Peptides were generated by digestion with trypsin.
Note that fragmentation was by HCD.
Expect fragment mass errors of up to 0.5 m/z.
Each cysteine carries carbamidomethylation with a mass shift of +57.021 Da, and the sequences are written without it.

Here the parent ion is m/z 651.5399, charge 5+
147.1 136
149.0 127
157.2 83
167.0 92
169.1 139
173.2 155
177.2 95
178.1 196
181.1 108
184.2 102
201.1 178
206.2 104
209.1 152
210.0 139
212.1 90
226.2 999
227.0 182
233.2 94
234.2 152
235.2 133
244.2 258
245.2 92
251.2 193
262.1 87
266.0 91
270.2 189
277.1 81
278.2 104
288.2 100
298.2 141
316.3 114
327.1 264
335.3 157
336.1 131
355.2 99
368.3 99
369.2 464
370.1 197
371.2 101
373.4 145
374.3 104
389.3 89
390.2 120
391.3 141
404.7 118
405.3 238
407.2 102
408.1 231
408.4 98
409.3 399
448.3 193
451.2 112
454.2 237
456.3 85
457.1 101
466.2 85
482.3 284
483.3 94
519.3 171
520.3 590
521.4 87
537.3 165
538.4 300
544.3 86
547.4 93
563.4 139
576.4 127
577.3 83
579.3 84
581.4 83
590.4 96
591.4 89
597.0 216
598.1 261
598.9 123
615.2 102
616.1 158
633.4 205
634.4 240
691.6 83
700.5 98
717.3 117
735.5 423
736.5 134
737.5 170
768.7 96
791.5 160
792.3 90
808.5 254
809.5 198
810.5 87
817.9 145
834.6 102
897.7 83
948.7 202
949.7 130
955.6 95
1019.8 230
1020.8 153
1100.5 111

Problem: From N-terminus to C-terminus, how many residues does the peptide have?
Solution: A total of 30 residues.

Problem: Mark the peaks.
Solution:
m/z 369.2: b3
m/z 735.5: y7
m/z 482.3: b4
m/z 808.5: b7
m/z 1019.8: y10
m/z 948.7: y9
m/z 448.3: y4
m/z 335.3: y3
m/z 1020.8: y10 13C
m/z 234.2: y2
m/z 147.1: y1
m/z 736.5: y7 13C
m/z 949.7: y9 13C
m/z 834.6: y8
m/z 955.6: b8
m/z 483.3: b4 13C
m/z 547.4: y5
m/z 579.3: b5
m/z 897.7: y17 2+

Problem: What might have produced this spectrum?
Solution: ACHLPNDFTPAVHASLDKFLANVSTVLTSK
Confidence in the match: 0.98